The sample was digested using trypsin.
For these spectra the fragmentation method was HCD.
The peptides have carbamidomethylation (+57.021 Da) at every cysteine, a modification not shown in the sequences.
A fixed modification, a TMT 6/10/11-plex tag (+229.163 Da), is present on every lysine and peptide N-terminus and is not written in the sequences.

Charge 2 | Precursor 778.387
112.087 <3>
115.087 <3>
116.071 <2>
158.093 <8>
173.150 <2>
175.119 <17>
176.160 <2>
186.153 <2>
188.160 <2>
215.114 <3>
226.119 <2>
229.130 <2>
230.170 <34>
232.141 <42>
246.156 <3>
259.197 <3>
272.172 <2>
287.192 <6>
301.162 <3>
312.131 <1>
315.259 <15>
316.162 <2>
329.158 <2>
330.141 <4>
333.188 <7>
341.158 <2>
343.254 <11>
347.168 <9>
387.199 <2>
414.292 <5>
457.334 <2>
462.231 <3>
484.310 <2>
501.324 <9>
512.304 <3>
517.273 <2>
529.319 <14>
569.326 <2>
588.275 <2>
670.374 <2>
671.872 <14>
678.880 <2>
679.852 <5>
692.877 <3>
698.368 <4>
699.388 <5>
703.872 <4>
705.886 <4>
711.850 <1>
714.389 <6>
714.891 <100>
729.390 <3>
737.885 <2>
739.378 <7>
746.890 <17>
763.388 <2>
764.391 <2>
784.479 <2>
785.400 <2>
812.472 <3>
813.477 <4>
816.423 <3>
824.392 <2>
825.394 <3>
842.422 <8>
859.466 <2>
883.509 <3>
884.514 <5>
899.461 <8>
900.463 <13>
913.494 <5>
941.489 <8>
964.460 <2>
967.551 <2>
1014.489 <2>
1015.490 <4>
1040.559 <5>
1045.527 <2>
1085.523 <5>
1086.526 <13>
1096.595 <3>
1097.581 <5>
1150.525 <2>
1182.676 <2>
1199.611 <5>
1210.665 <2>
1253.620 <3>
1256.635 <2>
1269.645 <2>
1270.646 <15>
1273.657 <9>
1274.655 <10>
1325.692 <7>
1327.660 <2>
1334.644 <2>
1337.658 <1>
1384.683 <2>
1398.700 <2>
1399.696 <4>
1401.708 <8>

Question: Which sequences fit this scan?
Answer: IADM[Oxidation]SLAM[Oxidation]ESAR
How sure: near certain, 99%

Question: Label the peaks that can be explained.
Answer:
| m/z | ion |
|---|---|
| 112.087 | immonium R-NH3 |
| 158.093 | y_1-NH3+ |
| 175.119 | y_1+ |
| 229.130 | y_2-NH3+ |
| 230.170 | intact tag |
| 246.156 | y_2+ |
| 315.259 | a_1+ |
| 316.162 | y_3-NH3+ |
| 333.188 | y_3+ |
| 343.254 | b_1+ |
| 414.292 | b_2+ |
| 462.231 | y_4+ |
| 501.324 | a_3+ |
| 529.319 | b_3+ |
| 699.388 | b_5-CH4SO+ |
| 729.390 | y_7-CH4SO+ |
| 763.388 | b_5+ |
| 812.472 | b_6-CH4SO+ |
| 813.477 | b_6-CH4SO+ isotope |
| 816.423 | y_8-CH4SO+ |
| 883.509 | b_7-CH4SO+ |

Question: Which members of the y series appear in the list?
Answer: y1, y2, y3 and y4.

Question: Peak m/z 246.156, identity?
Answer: The signal at m/z 246.156 corresponds to y_2+, namely the last 2 residues (AR), charge 1+.

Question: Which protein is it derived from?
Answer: Short-chain specific acyl-CoA dehydrogenase, mitochondrial (Arc42, Q9VDT1), residues 307 to 318.